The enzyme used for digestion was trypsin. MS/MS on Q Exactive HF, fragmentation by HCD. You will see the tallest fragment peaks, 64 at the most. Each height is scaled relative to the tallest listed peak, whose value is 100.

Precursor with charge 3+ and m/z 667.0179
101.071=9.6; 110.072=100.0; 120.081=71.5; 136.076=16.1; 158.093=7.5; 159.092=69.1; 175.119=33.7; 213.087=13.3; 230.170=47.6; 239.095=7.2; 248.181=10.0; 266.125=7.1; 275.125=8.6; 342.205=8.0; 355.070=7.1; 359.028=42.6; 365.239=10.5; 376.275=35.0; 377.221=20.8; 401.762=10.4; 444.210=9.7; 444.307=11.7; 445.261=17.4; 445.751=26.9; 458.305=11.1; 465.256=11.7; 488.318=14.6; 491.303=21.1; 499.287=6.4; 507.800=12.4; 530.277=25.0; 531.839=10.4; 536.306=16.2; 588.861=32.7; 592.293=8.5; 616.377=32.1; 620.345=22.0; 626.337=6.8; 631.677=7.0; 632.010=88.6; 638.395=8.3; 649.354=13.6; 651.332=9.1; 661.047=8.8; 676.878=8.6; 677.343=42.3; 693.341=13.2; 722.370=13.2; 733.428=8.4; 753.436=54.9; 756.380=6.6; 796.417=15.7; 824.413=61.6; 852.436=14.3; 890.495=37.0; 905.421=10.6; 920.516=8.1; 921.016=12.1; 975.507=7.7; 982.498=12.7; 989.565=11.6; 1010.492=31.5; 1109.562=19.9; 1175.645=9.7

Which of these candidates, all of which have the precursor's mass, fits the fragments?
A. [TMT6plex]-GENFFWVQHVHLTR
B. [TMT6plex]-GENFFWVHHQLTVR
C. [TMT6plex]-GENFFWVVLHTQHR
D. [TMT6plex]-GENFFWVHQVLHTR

The answer is B.

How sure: 99%
Fragment annotation: immonium H 110.072, immonium F 120.081, immonium W 159.092, b5 824.413, y6 753.436, intact tag 230.170, b4 677.343, y7 890.495, y1 175.119, y5 616.377, b6 1010.492, y7^2+ 445.751, b3 530.277, y6^2+ 377.221, b7 1109.562, a5 796.417, y4 488.318, a4 649.354, a6 982.498, y8 989.565, y9 1175.645, immonium Q 101.071, internal HH 275.125, y1-NH3 158.093, internal HQ 266.125, b10^2+ 756.380